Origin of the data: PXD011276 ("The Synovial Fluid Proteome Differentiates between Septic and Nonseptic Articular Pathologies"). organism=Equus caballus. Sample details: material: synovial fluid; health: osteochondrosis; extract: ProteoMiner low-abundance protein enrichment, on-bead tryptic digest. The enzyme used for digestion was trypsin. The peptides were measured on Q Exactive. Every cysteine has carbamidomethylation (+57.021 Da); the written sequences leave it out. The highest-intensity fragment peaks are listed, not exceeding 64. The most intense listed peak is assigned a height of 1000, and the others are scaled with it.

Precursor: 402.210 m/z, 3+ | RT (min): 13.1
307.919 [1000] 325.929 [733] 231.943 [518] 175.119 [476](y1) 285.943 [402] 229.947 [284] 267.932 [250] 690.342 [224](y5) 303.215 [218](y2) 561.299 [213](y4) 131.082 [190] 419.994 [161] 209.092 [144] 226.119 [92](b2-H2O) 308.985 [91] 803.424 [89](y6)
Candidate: DKSALEEEKR (confidence 0.99)
Mods: none
Formula: C49H85N15O20
Calculated monoisotopic mass: 1203.6095 Da
Share of listed intensity explained: 26%
Cleavages seen: 5 of 9
Residues whose order the peaks leave open: D1-A4